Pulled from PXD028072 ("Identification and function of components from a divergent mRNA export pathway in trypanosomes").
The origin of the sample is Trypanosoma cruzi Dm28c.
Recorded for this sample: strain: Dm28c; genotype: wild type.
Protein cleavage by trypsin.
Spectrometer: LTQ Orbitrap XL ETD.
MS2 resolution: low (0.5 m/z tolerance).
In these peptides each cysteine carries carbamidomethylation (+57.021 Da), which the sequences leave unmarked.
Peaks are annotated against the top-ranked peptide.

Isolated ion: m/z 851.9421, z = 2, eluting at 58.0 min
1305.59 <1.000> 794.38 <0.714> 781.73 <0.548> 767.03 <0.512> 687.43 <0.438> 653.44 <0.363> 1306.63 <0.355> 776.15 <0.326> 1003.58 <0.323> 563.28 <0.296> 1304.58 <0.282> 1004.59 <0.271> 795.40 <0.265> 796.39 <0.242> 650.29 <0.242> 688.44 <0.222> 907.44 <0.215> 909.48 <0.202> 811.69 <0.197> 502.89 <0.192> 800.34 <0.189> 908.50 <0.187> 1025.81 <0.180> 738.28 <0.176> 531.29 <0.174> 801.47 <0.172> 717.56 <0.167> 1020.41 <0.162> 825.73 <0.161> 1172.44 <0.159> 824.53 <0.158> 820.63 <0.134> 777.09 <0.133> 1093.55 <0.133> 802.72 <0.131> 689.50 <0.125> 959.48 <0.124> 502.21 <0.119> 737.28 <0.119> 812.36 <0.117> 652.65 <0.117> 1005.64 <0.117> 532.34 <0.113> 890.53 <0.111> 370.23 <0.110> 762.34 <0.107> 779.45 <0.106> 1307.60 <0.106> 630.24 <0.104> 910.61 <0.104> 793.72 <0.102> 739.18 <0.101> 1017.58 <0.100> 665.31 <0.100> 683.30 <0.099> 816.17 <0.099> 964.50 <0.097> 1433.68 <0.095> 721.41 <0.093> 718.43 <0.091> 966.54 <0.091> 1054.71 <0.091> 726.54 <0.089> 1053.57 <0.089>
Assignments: 563.28 y(4); 650.29 y(5); 737.28 y(6); 794.38 y(7); 907.44 y(8); 1020.41 y(9); 687.43 y(13)++; 683.30 b(7); 909.48 b(9); 966.54 b(10); 1053.57 b(11); 665.31 b(7)-H2O; 779.45 b(8)-NH3; 795.40 y(7) isotope; 910.61 b(9) isotope
Best match: (+42.01)-ISSPANALIGSSPYQR
Posterior probability: 0.35
Other possibilities: another sequence or form [0.65]
Neutral mass: 1701.870 Da